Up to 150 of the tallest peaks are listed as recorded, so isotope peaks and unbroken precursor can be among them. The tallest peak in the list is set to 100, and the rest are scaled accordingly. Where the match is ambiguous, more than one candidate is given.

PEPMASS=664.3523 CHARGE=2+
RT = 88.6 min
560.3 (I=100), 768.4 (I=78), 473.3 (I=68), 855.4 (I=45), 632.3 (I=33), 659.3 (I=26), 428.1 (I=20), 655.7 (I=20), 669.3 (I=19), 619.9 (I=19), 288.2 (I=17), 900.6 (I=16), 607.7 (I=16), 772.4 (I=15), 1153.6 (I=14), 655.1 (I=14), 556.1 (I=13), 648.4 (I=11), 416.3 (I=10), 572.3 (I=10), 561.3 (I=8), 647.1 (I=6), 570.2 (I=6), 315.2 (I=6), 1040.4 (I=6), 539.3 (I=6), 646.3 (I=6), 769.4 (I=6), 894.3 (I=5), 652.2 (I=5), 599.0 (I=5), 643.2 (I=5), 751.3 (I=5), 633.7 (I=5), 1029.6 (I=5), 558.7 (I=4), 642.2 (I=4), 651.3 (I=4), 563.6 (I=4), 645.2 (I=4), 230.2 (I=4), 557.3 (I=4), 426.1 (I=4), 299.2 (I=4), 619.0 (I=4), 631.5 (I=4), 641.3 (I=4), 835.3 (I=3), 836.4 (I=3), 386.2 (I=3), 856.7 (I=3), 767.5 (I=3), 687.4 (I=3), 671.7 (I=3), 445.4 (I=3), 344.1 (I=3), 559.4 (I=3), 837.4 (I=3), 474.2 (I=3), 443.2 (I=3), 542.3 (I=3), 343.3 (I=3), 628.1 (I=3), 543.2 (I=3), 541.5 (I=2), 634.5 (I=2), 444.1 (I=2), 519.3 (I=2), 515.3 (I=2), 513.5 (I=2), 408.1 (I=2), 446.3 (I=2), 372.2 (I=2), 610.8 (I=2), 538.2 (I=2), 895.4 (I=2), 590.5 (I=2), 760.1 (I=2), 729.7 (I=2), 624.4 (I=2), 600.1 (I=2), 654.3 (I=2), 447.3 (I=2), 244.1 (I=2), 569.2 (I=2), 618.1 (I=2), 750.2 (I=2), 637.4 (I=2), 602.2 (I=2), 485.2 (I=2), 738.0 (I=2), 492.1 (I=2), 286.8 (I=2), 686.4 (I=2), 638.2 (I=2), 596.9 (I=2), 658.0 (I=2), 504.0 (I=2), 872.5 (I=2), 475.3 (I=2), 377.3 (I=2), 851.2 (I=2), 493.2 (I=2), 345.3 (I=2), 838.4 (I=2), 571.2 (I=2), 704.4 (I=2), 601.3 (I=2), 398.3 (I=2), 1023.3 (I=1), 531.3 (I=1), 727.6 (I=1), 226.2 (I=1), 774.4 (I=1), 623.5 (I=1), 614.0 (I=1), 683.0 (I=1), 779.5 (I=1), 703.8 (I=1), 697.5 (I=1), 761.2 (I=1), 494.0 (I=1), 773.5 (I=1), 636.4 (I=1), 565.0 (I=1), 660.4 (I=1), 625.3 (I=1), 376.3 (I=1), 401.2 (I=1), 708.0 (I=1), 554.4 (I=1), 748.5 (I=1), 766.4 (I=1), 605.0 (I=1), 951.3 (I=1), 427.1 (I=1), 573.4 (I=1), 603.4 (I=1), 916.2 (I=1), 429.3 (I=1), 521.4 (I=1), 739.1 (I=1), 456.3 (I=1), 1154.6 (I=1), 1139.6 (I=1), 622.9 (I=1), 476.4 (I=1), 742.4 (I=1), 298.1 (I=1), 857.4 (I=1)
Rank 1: (+42.01)-AANEQLVSGQLR
Probability: 0.99
Modified residues: acetylation on the N-terminus | Monoisotopic mass: 1326.6892 Da | Matched intensity: 60% | Bonds covered: 11 of 11 | Observed mass: 1326.690 Da
Peak annotations:
m/z 288.2: y2+
m/z 299.2: b3+
m/z 416.3: y3+
m/z 428.1: b4+
m/z 429.3: b4+ M+1
m/z 473.3: y4+
m/z 474.2: y4+ M+1
m/z 515.3: y9++
m/z 538.2: b5-H2O+
m/z 539.3: b5-NH3+
m/z 542.3: y5-H2O+
m/z 556.1: b5+
m/z 557.3: b5+ M+1
m/z 560.3: y5+
m/z 561.3: y5+ M+1
m/z 572.3: y10++
m/z 607.7: y11++
m/z 651.3: b6-H2O+
m/z 652.2: b6-NH3+
m/z 659.3: y6+
m/z 660.4: y6+ M+1
m/z 669.3: b6+
m/z 751.3: b7-NH3+
m/z 768.4: b7+
m/z 769.4: b7+ M+1
m/z 772.4: y7+
m/z 773.5: y7+ M+1
m/z 855.4: b8+
m/z 900.6: y8+
m/z 1029.6: y9+
m/z 1040.4: b10+
m/z 1153.6: b11+
m/z 1154.6: b11+ M+1

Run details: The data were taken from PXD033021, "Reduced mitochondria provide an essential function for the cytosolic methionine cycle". Taxonomy: Paratrimastix pyriformis. Sample details: material: cells; tmt channels: differential centrifugation subcellular fractions (LOPIT). The sample was digested using trypsin. Spectra were acquired by CID fragmentation; the instrument was Orbitrap Fusion. Fragments were measured at unit resolution, so match them within 0.5 m/z.